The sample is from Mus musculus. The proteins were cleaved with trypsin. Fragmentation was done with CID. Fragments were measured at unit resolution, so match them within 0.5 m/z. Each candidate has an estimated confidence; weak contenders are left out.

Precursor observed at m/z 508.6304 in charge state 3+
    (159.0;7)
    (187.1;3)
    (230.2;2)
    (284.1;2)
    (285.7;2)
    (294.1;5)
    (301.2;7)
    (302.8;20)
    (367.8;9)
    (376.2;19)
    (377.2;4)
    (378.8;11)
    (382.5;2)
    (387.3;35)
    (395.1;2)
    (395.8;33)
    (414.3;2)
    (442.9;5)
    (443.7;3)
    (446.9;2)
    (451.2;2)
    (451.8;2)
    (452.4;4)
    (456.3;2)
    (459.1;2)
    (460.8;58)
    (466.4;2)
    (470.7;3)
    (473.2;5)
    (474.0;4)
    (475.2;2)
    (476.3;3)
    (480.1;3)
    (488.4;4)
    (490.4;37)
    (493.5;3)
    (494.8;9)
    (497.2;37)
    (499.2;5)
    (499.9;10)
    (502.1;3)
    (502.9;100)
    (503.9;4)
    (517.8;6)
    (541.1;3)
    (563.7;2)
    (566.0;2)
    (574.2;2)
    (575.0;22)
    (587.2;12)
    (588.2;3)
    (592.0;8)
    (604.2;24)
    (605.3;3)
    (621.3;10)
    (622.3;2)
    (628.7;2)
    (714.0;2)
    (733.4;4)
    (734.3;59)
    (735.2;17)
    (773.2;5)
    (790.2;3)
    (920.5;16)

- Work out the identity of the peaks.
  y1: 376.2
y2: 490.4
y3: 604.2
y3^2+: 302.8
y4^2+: 395.8
b3: 621.3
b4: 734.3
b4^2+: 367.8
b5: 920.5
b5^2+: 460.8
b7^2+: 575.0
y2-NH3: 473.2
y3-NH3: 587.2
precursor-H2O^3+: 502.9
imm W: 159.0
y3-NH3 M+1: 588.2
y3 M+1: 605.3
b3 M+1: 622.3
b4 M+1: 735.2

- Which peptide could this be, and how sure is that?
  (tmt)-FPFLWNNK(tmt) (confidence 0.99)

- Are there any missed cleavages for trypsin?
  None present.

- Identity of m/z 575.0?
  You are looking at b7^2+ at m/z 575.0, which corresponds to the first 7 residues (FPFLWNN), charge 2+.